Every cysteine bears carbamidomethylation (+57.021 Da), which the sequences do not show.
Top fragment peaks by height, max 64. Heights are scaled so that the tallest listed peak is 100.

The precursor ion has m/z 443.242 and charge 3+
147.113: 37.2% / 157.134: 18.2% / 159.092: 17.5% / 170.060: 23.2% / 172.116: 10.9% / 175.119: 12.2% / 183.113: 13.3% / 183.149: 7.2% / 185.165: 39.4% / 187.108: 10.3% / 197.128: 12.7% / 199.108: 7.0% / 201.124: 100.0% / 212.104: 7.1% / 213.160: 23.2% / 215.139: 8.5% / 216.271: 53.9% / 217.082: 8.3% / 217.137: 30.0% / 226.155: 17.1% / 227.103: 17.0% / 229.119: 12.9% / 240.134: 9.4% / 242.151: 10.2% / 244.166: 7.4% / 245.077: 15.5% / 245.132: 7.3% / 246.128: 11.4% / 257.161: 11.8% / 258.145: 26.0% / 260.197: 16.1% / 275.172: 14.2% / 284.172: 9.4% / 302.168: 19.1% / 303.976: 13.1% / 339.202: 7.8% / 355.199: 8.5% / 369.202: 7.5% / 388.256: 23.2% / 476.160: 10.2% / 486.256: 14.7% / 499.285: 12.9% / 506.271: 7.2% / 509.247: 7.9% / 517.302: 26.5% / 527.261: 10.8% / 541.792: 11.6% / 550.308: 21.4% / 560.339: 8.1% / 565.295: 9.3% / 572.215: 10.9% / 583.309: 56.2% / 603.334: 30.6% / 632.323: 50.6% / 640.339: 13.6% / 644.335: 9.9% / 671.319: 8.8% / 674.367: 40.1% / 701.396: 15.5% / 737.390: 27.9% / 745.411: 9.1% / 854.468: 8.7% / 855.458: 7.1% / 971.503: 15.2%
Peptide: DLKPELDELQK
P(correct): 99%
Formula: C58H98N14O21; Calculated monoisotopic mass: 1326.7031 Da; Bonds covered: 8 of 10; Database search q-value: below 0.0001; Species: Bos taurus; Stretches of unproven order: D1-L2, P4-E5
Identified fragments:
- y_1, 147.113
- a_2, 201.124
- b_2, 229.119
- y_2-H2O, 257.161
- y_2-NH3, 258.145
- y_2, 275.172
- b_3-H2O, 339.202
- KPE internal, 355.199
- y_3, 388.256
- y_8 2+, 486.256
- y_4-H2O, 499.285
- y_4, 517.302
- y_9-NH3 2+, 541.792
- y_9 2+, 550.308
- b_5-H2O, 565.295
- b_5, 583.309
- y_5, 632.323
- y_6, 745.411
- y_8, 971.503

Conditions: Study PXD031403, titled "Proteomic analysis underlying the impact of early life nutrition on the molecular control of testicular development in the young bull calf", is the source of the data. The sample is from Bos taurus. Sample conditions: material: testes parenchyma. Enzymatic digestion was performed using trypsin. Spectra were recorded on Q Exactive using HCD fragmentation.